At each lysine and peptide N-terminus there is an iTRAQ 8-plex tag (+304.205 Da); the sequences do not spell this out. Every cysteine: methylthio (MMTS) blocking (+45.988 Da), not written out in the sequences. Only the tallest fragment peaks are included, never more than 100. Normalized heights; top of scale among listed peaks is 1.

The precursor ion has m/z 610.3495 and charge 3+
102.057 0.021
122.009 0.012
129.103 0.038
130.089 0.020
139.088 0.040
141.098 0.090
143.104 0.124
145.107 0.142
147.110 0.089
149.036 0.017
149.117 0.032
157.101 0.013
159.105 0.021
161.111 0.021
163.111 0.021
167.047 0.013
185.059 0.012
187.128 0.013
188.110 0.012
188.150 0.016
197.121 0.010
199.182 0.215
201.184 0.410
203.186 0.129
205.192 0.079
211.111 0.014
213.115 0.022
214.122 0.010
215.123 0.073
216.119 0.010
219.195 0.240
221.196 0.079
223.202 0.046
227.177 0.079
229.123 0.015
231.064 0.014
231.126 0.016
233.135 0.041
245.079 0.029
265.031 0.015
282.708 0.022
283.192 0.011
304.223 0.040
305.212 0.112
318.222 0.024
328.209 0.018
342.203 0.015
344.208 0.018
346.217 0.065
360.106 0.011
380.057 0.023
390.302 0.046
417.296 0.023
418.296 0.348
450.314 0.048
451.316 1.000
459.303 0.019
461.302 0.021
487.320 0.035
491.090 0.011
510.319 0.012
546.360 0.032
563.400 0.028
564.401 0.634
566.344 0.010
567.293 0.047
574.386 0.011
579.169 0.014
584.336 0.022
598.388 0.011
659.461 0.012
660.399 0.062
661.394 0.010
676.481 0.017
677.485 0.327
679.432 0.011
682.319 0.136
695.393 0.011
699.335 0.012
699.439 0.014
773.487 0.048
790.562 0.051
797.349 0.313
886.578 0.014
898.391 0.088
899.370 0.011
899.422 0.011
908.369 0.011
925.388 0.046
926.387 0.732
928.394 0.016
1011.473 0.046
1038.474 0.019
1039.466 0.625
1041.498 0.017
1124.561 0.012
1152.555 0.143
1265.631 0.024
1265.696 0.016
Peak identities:
| m/z | ion |
|---|---|
| 451.316 | y1 |
| 564.401 | y2 |
| 282.708 | y2^2+ |
| 677.485 | y3 |
| 790.562 | y4 |
| 418.296 | b1 |
| 567.293 | b2 |
| 682.319 | b3 |
| 797.349 | b4 |
| 926.387 | b5 |
| 1039.466 | b6 |
| 1152.555 | b7 |
| 1265.631 | b8 |
| 908.369 | b5-H2O |
| 390.302 | a1 |
| 898.391 | a5 |
| 1011.473 | a6 |
| 1124.561 | a7 |
| 199.182 | internal LI-CO |
| 227.177 | internal LI |
| 265.031 | internal CD |
| 360.106 | internal DDE |
| 380.057 | internal CDD |
| 305.212 | intact tag |
Call: ICDDELILIK
ID confidence: almost certain, 99%
Chemical formula: C67[13C]14H141N17[15N]2O23S2
Protein: T-complex protein 1 subunit alpha (TCP1, P17987)
Observed mass: 1828.027 Da
Residues whose order the peaks leave open: none

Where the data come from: The sample comes from Homo sapiens. The peptides come from proteins digested with trypsin. The peptides were measured on TripleTOF 5600.